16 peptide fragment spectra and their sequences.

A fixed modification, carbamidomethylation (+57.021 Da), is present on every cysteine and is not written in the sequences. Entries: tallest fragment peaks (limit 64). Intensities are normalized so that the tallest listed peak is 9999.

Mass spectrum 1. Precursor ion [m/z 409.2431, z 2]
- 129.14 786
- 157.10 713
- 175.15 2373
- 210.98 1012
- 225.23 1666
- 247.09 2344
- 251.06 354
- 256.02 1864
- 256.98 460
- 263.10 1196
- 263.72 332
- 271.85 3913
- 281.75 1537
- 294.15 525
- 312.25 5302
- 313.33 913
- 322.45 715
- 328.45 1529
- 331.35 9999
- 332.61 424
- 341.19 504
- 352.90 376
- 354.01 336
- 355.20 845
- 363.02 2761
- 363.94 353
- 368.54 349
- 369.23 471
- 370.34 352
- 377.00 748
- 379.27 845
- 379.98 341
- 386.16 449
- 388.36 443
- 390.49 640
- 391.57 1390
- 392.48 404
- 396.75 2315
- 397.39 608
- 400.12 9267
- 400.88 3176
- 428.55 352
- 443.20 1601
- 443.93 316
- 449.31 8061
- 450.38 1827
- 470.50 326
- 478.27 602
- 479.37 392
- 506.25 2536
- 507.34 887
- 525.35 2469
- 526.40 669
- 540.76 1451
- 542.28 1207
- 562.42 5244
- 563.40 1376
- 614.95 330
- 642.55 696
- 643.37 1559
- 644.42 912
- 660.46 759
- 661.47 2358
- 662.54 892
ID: GVVLHHR
Confidence: 0.95
Bond coverage: 5 of 6
Peak annotations: 129.14 is a2, 157.10 is b2, 175.15 is y1, 281.75 is y4 2+, 312.25 is y2, 331.35 is y5 2+, 369.23 is b4, 400.12 is p-H2O 2+, 449.31 is y3, 450.38 is y3 iso1, 506.25 is b5, 507.34 is b5 iso1, 562.42 is y4, 563.40 is y4 iso1, 643.37 is b6, 661.47 is y5, 662.54 is y5 iso1

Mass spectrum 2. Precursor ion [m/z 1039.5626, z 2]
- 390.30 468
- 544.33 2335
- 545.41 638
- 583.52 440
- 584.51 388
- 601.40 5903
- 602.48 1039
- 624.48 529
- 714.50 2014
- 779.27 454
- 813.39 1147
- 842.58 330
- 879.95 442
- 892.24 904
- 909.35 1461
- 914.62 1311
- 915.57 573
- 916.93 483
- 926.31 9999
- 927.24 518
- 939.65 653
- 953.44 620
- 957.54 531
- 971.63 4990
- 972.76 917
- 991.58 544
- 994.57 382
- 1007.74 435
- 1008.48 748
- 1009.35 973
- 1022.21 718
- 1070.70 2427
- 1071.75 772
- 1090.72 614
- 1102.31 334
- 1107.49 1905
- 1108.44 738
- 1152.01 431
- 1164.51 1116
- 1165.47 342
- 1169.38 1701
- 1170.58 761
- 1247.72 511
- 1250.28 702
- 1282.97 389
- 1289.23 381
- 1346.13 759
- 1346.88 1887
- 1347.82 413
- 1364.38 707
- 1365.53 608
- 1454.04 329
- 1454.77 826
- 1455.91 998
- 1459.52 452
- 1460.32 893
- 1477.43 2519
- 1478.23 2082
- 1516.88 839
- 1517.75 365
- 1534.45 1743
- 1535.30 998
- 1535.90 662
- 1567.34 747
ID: INPGEIGDIVVGTVLGPGSQR
Confidence: 0.99
Bond coverage: 11 of 20
Peak annotations: 390.30 is y3, 544.33 is y5, 545.41 is y5 iso1, 601.40 is y6, 602.48 is y6 iso1, 624.48 is b6, 714.50 is y7, 779.27 is b8-NH3, 813.39 is y8, 909.35 is b9, 914.62 is y9, 915.57 is y9 iso1, 926.31 is y19 2+, 953.44 is y10-H2O, 971.63 is y10, 972.76 is y10 iso1, 991.58 is b10-NH3, 1008.48 is b10, 1070.70 is y11, 1071.75 is y11 iso1, 1090.72 is b11-NH3, 1107.49 is b11, 1108.44 is b11 iso1, 1164.51 is b12, 1165.47 is b12 iso1, 1169.38 is y12, 1170.58 is y12 iso1, 1247.72 is b13-H2O, 1346.88 is b14-H2O, 1454.77 is y15, 1516.88 is b16-H2O

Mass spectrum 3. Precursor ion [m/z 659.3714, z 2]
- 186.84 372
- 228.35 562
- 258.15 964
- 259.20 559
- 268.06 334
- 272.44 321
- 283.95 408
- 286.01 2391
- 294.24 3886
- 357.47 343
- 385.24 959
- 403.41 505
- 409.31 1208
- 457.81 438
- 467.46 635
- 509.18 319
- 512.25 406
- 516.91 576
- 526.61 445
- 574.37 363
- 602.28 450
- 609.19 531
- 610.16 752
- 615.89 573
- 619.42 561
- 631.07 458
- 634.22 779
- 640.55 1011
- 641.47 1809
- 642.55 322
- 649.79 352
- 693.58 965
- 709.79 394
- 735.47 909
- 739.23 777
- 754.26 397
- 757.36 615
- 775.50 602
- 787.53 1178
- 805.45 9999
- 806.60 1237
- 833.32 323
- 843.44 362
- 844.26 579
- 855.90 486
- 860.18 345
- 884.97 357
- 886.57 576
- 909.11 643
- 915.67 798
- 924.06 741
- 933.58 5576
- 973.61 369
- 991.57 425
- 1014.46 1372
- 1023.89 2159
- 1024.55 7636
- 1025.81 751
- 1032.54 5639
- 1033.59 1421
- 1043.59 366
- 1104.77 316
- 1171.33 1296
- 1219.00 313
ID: VWVKPWLDFK
Confidence: 0.99
Bond coverage: 5 of 9
Peak annotations: 258.15 is a2, 268.06 is b2-H2O, 286.01 is b2, 294.24 is y2, 385.24 is b3, 403.41 is y6 2+, 409.31 is y3, 467.46 is y7 2+, 516.91 is y8 2+, 787.53 is y6-H2O, 805.45 is y6, 806.60 is y6 iso1, 933.58 is y7, 1014.46 is y8-H2O, 1024.55 is b8, 1032.54 is y8, 1033.59 is y8 iso1

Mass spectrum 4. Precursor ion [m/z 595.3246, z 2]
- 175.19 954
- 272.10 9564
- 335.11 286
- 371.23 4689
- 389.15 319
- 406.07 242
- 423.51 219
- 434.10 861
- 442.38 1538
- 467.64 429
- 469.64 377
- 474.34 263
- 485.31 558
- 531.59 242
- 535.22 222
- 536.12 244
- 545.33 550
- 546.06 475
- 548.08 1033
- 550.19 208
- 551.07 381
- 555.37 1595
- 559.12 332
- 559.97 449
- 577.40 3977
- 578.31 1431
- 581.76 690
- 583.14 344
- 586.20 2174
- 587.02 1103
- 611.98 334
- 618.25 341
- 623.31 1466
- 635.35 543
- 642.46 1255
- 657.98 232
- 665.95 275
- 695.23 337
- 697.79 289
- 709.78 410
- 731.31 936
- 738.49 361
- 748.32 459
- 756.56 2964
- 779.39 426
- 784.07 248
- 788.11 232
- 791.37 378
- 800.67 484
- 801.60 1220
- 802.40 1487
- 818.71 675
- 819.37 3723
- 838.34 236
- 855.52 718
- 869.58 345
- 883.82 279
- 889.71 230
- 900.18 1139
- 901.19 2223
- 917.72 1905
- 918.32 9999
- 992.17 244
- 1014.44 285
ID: GYNVNSLAVPR
Confidence: 0.99
Bond coverage: 9 of 10
Peak annotations: 175.19 is y1, 272.10 is y2, 335.11 is b3, 371.23 is y3, 434.10 is b4, 442.38 is y4, 485.31 is y9 2+, 548.08 is b5, 555.37 is y5, 586.20 is p-H2O 2+, 618.25 is b6-NH3, 635.35 is b6, 642.46 is y6, 731.31 is b7-NH3, 738.49 is y7-H2O, 748.32 is b7, 756.56 is y7, 791.37 is a8, 802.40 is b8-NH3, 819.37 is b8, 855.52 is y8, 918.32 is b9

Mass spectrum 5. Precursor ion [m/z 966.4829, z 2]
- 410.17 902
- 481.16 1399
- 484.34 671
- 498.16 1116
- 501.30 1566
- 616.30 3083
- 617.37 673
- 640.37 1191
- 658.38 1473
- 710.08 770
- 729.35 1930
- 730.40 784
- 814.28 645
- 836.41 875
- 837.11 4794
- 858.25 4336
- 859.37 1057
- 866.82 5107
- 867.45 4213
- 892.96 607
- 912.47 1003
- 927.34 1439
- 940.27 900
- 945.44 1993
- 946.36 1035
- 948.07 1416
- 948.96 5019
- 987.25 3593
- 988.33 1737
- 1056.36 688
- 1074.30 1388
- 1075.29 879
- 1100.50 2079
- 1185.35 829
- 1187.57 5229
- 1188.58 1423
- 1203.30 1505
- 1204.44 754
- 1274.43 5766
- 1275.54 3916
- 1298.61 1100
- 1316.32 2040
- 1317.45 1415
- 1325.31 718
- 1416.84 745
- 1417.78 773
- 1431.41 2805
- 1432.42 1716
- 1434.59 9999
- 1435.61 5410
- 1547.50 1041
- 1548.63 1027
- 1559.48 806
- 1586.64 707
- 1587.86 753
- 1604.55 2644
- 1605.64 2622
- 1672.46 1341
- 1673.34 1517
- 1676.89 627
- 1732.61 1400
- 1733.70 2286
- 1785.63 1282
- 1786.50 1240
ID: AQGAGLCSSIEELDQLIK
Confidence: 0.99
Bond coverage: 15 of 17
Taxon: Oryza sativa
Peak annotations: 481.16 is b6-NH3, 484.34 is y4-NH3, 498.16 is b6, 501.30 is y4, 616.30 is y5, 617.37 is y5 iso1, 658.38 is b7, 729.35 is y6, 730.40 is y6 iso1, 814.28 is b9-H2O, 858.25 is y7, 859.37 is y7 iso1, 866.82 is y16 2+, 927.34 is b10-H2O, 945.44 is b10, 946.36 is b10 iso1, 987.25 is y8, 988.33 is y8 iso1, 1056.36 is b11-H2O, 1074.30 is b11, 1075.29 is b11 iso1, 1100.50 is y9, 1185.35 is b12-H2O, 1187.57 is y10, 1188.58 is y10 iso1, 1203.30 is b12, 1204.44 is b12 iso1, 1274.43 is y11, 1275.54 is y11 iso1, 1316.32 is b13, 1317.45 is b13 iso1, 1431.41 is b14, 1432.42 is b14 iso1, 1434.59 is y12, 1435.61 is y12 iso1, 1547.50 is y13, 1548.63 is y13 iso1, 1559.48 is b15, 1586.64 is y14-H2O, 1604.55 is y14, 1605.64 is y14 iso1, 1672.46 is b16, 1673.34 is b16 iso1, 1732.61 is y16, 1785.63 is b17, 1786.50 is b17 iso1

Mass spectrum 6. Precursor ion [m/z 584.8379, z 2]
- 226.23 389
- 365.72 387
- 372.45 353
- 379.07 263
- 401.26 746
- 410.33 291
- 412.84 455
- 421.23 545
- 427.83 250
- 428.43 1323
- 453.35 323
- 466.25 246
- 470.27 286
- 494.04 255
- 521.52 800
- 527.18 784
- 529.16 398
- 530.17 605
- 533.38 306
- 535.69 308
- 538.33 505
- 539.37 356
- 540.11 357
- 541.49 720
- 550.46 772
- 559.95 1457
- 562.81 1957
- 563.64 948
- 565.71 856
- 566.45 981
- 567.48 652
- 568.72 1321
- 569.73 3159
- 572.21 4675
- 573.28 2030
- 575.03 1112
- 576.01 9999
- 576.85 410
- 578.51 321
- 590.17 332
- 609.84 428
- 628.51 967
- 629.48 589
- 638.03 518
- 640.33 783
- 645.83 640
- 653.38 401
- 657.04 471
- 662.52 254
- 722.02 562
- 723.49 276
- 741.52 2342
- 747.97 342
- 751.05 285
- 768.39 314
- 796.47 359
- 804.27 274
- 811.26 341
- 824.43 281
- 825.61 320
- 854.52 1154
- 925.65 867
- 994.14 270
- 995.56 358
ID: DKAIIVQPER
Confidence: 0.99
Bond coverage: 5 of 9
Peak annotations: 226.23 is b2-H2O, 401.26 is y3, 410.33 is b4-H2O, 428.43 is b4, 541.49 is b5, 576.01 is p-H2O 2+, 628.51 is y5, 723.49 is y6-H2O, 741.52 is y6, 854.52 is y7, 925.65 is y8

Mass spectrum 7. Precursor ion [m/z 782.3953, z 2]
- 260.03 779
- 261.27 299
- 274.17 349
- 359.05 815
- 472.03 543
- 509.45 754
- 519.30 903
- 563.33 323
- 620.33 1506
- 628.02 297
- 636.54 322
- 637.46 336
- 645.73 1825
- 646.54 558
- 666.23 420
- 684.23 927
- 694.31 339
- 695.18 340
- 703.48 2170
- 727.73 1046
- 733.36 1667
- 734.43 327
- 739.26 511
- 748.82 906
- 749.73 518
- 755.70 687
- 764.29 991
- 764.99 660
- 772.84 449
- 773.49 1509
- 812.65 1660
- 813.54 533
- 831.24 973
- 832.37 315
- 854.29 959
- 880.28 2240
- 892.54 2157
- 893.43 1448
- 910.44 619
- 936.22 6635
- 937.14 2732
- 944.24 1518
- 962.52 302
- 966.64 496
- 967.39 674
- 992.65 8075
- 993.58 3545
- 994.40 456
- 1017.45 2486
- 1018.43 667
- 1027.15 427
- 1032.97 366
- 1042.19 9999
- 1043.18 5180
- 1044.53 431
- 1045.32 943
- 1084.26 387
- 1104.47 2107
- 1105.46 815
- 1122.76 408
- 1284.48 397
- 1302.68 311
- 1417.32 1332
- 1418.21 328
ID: SADWSHFLTGSLDK
Confidence: 0.99
Bond coverage: 10 of 13
Peak annotations: 274.17 is b3, 509.45 is y9 2+, 519.30 is y5, 620.33 is y6, 645.73 is y11 2+, 666.23 is b6-H2O, 684.23 is b6, 703.48 is y12 2+, 733.36 is y7, 734.43 is y7 iso1, 773.49 is p-H2O 2+, 831.24 is b7, 832.37 is b7 iso1, 880.28 is y8, 944.24 is b8, 1017.45 is y9, 1018.43 is y9 iso1, 1045.32 is b9, 1084.26 is b10-H2O, 1104.47 is y10, 1105.46 is y10 iso1, 1284.48 is b12-H2O, 1302.68 is b12, 1417.32 is b13, 1418.21 is b13 iso1

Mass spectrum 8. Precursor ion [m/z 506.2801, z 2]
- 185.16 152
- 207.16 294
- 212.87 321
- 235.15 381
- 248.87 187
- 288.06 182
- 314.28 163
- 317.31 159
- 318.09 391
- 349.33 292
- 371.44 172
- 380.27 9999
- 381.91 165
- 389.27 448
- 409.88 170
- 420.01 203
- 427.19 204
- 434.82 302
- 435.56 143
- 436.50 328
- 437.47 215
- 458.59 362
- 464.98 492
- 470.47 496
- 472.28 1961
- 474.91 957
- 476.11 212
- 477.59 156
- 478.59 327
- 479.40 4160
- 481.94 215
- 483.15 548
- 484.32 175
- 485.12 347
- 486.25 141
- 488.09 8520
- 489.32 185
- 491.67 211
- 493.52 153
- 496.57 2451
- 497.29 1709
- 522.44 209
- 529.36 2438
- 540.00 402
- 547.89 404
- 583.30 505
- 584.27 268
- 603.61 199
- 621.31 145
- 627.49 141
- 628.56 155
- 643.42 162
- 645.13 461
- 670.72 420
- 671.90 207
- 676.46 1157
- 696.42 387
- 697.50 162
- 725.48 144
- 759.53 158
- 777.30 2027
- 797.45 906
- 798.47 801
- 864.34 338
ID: FSTFGPSLR
Confidence: 0.99
Bond coverage: 5 of 8
Taxon: Oryza sativa
Peak annotations: 207.16 is a2, 235.15 is b2, 318.09 is b3-H2O, 380.27 is y7-H2O 2+, 389.27 is y7 2+, 472.28 is y4, 483.15 is b4, 484.32 is b4 iso1, 497.29 is p-H2O 2+, 529.36 is y5, 676.46 is y6, 777.30 is y7, 864.34 is y8

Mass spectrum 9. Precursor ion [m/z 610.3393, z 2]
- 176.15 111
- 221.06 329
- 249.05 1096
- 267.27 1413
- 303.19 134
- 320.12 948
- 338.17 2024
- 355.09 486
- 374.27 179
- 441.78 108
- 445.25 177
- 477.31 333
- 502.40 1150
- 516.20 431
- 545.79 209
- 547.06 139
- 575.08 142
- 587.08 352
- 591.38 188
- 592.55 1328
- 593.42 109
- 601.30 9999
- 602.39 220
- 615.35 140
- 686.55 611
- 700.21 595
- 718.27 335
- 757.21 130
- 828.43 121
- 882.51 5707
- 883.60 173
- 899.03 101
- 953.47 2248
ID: EHAPVALGAAGAR
Confidence: 0.99
Bond coverage: 8 of 12
Peak annotations: 249.05 is b2-H2O, 267.27 is b2, 303.19 is y3, 320.12 is b3-H2O, 338.17 is b3, 374.27 is y4, 445.25 is y5, 477.31 is y11 2+, 502.40 is y6, 516.20 is b5-H2O, 545.79 is y12 2+, 601.30 is p-H2O 2+, 686.55 is y8, 700.21 is b7-H2O, 718.27 is b7, 882.51 is y10, 883.60 is y10 iso1, 953.47 is y11

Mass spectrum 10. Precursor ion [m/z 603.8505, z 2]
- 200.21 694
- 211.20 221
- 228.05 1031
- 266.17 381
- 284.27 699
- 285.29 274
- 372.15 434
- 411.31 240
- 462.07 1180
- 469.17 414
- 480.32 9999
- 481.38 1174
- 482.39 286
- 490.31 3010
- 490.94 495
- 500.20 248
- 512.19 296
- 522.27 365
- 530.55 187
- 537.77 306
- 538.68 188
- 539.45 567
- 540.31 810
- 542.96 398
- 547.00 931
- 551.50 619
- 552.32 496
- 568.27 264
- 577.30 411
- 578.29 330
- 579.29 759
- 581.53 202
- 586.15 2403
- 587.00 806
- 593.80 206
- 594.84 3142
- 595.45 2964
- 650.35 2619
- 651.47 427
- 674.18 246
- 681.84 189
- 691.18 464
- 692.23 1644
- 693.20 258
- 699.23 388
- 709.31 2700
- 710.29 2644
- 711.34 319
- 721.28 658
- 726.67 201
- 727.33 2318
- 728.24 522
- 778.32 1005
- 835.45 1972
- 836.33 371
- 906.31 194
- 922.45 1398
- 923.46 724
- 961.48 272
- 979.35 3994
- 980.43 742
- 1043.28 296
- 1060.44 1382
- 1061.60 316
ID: NLGSGGAGIPVHK
Confidence: 0.99
Bond coverage: 9 of 12
Peak annotations: 200.21 is a2, 211.20 is b2-NH3, 228.05 is b2, 266.17 is y2-H2O, 284.27 is y2, 372.15 is b4, 469.17 is b6-NH3, 480.32 is y4, 481.38 is y4 iso1, 490.31 is y11 2+, 547.00 is y12 2+, 594.84 is p-H2O 2+, 650.35 is y6, 651.47 is y6 iso1, 709.31 is b9-H2O, 727.33 is b9, 728.24 is b9 iso1, 778.32 is y8, 835.45 is y9, 836.33 is y9 iso1, 922.45 is y10, 923.46 is b11, 961.48 is y11-H2O, 979.35 is y11, 980.43 is y11 iso1, 1060.44 is b12, 1061.60 is b12 iso1

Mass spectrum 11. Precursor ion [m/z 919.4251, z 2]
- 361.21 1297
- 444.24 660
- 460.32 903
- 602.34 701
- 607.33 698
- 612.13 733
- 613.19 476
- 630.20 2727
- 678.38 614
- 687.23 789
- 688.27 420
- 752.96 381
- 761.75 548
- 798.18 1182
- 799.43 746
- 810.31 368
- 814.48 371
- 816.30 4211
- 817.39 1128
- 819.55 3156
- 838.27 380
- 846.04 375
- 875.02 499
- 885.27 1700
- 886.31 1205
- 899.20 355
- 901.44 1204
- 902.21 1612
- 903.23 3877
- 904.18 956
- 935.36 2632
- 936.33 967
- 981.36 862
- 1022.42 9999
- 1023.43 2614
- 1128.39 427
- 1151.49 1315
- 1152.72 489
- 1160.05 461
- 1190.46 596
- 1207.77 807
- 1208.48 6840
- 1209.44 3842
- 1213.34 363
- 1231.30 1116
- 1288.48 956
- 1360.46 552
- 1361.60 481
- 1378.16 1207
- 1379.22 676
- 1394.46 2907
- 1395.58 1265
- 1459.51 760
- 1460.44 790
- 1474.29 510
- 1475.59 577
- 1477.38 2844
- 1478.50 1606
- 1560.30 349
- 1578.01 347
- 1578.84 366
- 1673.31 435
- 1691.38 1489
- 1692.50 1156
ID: ADEQWGESPCAFVTLK
Confidence: 0.99
Bond coverage: 12 of 15
Peak annotations: 361.21 is y3, 444.24 is b4, 460.32 is y4, 602.34 is a5, 607.33 is y5, 612.13 is b5-H2O, 630.20 is b5, 678.38 is y6, 687.23 is b6, 688.27 is b6 iso1, 761.75 is y13 2+, 798.18 is b7-H2O, 816.30 is b7, 817.39 is b7 iso1, 838.27 is y7, 885.27 is b8-H2O, 903.23 is b8, 904.18 is b8 iso1, 935.36 is y8, 936.33 is y8 iso1, 1022.42 is y9, 1023.43 is y9 iso1, 1151.49 is y10, 1190.46 is y11-H2O, 1208.48 is y11, 1209.44 is y11 iso1, 1213.34 is b11-H2O, 1231.30 is b11, 1360.46 is b12-H2O, 1361.60 is b12-H2O iso1, 1394.46 is y12, 1395.58 is y12 iso1, 1459.51 is b13-H2O, 1460.44 is b13-NH3, 1477.38 is b13, 1478.50 is b13 iso1, 1691.38 is b15, 1692.50 is b15 iso1

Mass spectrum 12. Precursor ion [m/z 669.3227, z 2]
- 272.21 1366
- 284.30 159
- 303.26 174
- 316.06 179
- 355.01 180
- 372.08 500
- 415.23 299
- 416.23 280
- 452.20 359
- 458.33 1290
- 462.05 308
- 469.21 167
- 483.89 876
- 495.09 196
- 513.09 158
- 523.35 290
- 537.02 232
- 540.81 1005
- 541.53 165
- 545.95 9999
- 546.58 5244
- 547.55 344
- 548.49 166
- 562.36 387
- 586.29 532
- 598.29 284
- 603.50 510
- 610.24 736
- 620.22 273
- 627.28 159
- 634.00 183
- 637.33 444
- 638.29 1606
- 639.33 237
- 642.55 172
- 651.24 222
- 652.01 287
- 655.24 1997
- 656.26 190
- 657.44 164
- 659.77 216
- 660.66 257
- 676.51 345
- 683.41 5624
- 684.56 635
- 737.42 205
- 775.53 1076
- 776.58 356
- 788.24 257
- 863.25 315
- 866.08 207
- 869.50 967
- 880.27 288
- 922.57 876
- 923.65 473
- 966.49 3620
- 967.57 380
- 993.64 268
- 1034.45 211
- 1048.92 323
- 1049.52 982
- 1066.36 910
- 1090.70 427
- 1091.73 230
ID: AADNPWPQWPR
Confidence: 0.99
Bond coverage: 8 of 10
Peak annotations: 272.21 is y2, 372.08 is b4, 452.20 is b5-NH3, 458.33 is y3, 469.21 is b5, 483.89 is y7 2+, 540.81 is y8 2+, 586.29 is y4, 598.29 is y9 2+, 637.33 is b6-H2O, 638.29 is b6-NH3, 639.33 is b6-NH3 iso1, 655.24 is b6, 656.26 is b6 iso1, 683.41 is y5, 684.56 is y5 iso1, 869.50 is y6, 880.27 is b8, 966.49 is y7, 967.57 is y7 iso1, 1049.52 is b9-NH3, 1066.36 is b9

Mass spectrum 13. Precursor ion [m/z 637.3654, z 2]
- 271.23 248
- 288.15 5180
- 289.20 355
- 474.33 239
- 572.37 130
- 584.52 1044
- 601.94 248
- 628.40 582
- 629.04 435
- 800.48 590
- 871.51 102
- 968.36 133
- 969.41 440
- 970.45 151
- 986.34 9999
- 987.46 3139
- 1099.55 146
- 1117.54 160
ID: RSVGTLGEADLR
Confidence: 0.90
Bond coverage: 3 of 11
Taxon: Oryza sativa
Peak annotations: 271.23 is y2-NH3, 288.15 is y2, 474.33 is y4, 628.40 is p-H2O 2+, 800.48 is b8, 871.51 is b9, 969.41 is b10-NH3, 970.45 is b10-NH3 iso1, 986.34 is b10, 987.46 is b10 iso1

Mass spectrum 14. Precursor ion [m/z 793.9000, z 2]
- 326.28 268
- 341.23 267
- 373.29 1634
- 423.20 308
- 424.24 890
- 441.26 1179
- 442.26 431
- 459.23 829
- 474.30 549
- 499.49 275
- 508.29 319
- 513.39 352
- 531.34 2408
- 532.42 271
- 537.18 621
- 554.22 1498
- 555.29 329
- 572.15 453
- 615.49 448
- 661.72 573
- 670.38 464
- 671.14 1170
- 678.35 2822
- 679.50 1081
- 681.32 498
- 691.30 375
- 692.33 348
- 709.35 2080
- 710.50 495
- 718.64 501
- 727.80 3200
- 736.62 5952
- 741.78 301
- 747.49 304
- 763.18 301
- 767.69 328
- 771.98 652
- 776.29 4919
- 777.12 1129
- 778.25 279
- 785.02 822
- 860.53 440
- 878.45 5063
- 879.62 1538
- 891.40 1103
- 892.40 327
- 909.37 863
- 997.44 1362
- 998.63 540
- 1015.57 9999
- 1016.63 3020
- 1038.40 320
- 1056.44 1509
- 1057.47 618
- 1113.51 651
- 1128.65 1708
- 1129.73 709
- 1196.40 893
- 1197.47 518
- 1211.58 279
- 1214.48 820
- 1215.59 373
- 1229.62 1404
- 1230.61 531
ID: DNQTIHSLFGTPTR
Confidence: 0.99
Bond coverage: 9 of 13
Taxon: Oryza sativa
Peak annotations: 341.23 is b3-NH3, 373.29 is y3, 441.26 is b4-H2O, 459.23 is b4, 474.30 is y4, 508.29 is y9 2+, 513.39 is y5-H2O, 531.34 is y5, 532.42 is y5 iso1, 554.22 is b5-H2O, 572.15 is b5, 615.49 is y11 2+, 678.35 is y6, 681.32 is a6, 691.30 is b6-H2O, 709.35 is b6, 710.50 is b6 iso1, 736.62 is y13 2+, 785.02 is p-H2O 2+, 860.53 is y8-H2O, 878.45 is y8, 879.62 is y8 iso1, 891.40 is b8-H2O, 909.37 is b8, 1015.57 is y9, 1016.63 is y9 iso1, 1056.44 is b9, 1057.47 is b9 iso1, 1113.51 is b10, 1128.65 is y10, 1129.73 is y10 iso1, 1211.58 is y11-H2O, 1214.48 is b11, 1215.59 is b11 iso1, 1229.62 is y11, 1230.61 is y11 iso1

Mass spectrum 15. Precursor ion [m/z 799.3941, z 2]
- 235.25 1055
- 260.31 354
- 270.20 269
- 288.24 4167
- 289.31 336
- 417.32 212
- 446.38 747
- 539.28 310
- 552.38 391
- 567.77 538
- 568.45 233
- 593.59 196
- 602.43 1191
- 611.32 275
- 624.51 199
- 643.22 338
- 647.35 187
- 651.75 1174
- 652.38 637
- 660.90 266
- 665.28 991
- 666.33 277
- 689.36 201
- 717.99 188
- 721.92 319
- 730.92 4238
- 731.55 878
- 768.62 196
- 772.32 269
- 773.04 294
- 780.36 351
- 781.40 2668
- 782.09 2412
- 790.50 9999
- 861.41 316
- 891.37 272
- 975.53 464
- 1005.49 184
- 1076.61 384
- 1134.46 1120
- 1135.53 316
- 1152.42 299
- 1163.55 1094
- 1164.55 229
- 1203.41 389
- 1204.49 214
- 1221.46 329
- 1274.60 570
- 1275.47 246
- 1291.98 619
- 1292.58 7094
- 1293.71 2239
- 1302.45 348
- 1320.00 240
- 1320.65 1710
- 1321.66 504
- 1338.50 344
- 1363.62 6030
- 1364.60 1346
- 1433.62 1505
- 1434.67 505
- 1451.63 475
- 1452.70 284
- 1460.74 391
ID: HPAESTNATNESVLK
Confidence: 0.99
Bond coverage: 11 of 14
Taxon: Oryza sativa
Peak annotations: 235.25 is b2, 260.31 is y2, 288.24 is b3-H2O, 417.32 is b4-H2O, 446.38 is y4, 689.36 is y6, 730.92 is y14 2+, 772.32 is y7-H2O, 780.36 is a8, 861.41 is y8, 891.37 is b9-H2O, 975.53 is y9, 1005.49 is b10-H2O, 1076.61 is y10, 1134.46 is b11-H2O, 1152.42 is b11, 1163.55 is y11, 1164.55 is y11 iso1, 1221.46 is b12-H2O, 1274.60 is y12-H2O, 1275.47 is y12-H2O iso1, 1292.58 is y12, 1293.71 is y12 iso1, 1320.65 is b13-H2O, 1338.50 is b13, 1363.62 is y13, 1364.60 is y13 iso1, 1433.62 is b14-H2O, 1451.63 is b14, 1452.70 is b14 iso1, 1460.74 is y14

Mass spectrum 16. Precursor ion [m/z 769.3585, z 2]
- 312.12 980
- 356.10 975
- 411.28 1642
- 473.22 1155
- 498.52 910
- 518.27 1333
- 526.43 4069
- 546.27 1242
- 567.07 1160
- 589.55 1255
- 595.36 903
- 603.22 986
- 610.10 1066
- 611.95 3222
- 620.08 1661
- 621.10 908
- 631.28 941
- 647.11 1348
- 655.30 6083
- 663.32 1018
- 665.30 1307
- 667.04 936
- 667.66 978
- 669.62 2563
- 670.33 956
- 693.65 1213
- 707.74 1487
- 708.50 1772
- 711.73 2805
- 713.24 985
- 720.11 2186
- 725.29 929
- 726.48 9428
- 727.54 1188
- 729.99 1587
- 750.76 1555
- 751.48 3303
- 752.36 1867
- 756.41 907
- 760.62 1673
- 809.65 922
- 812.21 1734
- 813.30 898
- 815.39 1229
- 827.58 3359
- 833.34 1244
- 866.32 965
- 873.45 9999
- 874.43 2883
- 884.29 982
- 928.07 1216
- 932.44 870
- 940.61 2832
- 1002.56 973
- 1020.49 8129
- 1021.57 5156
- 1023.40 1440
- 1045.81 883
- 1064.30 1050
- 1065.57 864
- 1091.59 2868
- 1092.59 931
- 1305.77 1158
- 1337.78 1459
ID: VTDMAFFAEDVHR
Confidence: 0.99
Bond coverage: 9 of 12
Peak annotations: 312.12 is y2, 411.28 is y3, 518.27 is b5, 526.43 is y4, 546.27 is y9 2+, 611.95 is y10 2+, 655.30 is y5, 665.30 is b6, 726.48 is y6, 727.54 is y6 iso1, 760.62 is p-H2O 2+, 873.45 is y7, 874.43 is y7 iso1, 1020.49 is y8, 1021.57 is y8 iso1, 1091.59 is y9, 1092.59 is y9 iso1

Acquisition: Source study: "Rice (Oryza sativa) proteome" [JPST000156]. Material from Oryza sativa was analysed. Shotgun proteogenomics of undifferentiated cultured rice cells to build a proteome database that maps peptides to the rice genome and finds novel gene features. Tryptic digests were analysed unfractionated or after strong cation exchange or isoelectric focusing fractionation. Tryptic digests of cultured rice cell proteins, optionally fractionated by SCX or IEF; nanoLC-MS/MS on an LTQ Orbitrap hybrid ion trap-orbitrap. Digested with trypsin. Source instrument: LTQ Orbitrap. Fragments were measured at unit resolution, so match them within 0.5 m/z.